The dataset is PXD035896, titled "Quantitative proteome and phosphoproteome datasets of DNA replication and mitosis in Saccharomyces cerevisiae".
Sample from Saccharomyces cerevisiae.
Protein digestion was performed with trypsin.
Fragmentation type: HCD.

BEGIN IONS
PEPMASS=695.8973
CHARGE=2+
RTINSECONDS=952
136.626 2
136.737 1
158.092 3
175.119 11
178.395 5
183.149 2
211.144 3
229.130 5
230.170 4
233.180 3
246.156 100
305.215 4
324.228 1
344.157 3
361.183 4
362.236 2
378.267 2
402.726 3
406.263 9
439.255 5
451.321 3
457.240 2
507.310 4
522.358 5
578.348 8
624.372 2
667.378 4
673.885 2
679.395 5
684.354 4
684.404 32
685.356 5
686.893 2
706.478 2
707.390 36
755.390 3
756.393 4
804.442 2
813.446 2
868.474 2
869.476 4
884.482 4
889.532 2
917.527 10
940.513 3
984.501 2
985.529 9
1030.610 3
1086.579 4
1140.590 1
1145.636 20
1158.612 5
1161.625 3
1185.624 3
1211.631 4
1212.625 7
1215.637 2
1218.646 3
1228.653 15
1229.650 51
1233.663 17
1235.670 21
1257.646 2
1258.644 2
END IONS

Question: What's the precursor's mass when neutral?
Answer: From (m/z − 1.00728) × 2 we get 1389.780 Da.

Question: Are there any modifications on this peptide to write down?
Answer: Modified: yes (a TMTpro tag on the N-terminus).

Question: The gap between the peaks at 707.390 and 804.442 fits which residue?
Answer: The observed gap, 97.052, agrees with the residue mass of proline (P), 97.053.

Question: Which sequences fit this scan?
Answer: [+304.2071]-TTAEPLIDAR (0.99)

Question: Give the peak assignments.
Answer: 158.092 -> y1-NH3 | 175.119 -> y1 | 183.149 -> internal PL-CO | 211.144 -> internal PL | 229.130 -> y2-NH3 | 246.156 -> y2 | 305.215 -> tag ion | 324.228 -> internal PLI | 344.157 -> y3-NH3 | 361.183 -> y3 | 378.267 -> a1 | 406.263 -> b1 | 439.255 -> internal PLID | 457.240 -> y4-NH3 | 507.310 -> b2 | 578.348 -> b3 | 667.378 -> y6-NH3 | 679.395 -> a4 | 684.404 -> y6 | 686.893 -> precursor-H2O^2 | 707.390 -> b4 | 804.442 -> b5 | 813.446 -> y7 | 884.482 -> y8 | 889.532 -> a6 | 917.527 -> b6 | 985.529 -> y9 | 1030.610 -> b7 | 1145.636 -> b8
Probably mixed in: [+304.2071]-TYDAIAK[+304.2071] (2+), giving 451.321 -> y1 | 522.358 -> y2 | 684.354 -> b3 | 706.478 -> y4 | 755.390 -> b4 | 868.474 -> b5